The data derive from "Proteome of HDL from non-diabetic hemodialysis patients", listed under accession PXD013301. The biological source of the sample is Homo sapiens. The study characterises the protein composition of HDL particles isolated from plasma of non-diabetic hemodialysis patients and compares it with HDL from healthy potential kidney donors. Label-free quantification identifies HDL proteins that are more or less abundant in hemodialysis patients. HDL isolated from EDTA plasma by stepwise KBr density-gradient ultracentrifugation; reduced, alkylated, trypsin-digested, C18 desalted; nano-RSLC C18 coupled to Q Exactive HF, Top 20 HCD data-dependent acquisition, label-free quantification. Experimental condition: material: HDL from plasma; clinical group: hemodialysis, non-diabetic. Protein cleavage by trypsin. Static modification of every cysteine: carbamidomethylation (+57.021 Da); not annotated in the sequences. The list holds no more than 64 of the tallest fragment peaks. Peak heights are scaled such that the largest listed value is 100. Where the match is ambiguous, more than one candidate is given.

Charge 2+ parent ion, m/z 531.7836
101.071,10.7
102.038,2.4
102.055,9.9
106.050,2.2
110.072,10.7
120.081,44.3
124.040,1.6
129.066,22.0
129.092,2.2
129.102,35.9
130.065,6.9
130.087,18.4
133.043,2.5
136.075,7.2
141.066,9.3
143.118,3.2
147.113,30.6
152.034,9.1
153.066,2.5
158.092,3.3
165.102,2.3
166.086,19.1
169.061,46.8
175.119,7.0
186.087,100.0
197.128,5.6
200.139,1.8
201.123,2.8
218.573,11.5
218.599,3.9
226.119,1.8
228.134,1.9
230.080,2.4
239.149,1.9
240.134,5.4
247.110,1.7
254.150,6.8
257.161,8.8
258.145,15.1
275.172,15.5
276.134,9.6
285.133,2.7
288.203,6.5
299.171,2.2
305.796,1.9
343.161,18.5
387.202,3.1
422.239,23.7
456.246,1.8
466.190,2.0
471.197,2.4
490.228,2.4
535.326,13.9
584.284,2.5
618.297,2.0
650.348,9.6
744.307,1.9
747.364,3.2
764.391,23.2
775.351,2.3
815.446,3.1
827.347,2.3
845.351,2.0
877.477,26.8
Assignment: GQINDIFQK
Conf.: firm, 99%
Modifications: none; Matched intensity: 70%; Observed mass: 1061.553 Da
Peaks accounted for:
- 101.071: Q immonium
- 120.081: F immonium
- 129.102: y1-H2O
- 130.087: y1-NH3
- 147.113: y1
- 158.092: a2
- 169.061: b2-NH3
- 186.087: b2
- 200.139: int(IN-CO)
- 228.134: int(IN)
- 257.161: y2-H2O
- 258.145: y2-NH3
- 275.172: y2
- 276.134: int(FQ)
- 299.171: b3
- 343.161: int(IND)
- 422.239: y3
- 456.246: int(INDI)
- 490.228: int(NDIF)
- 535.326: y4
- 650.348: y5
- 747.364: y6-NH3
- 764.391: y6
- 877.477: y7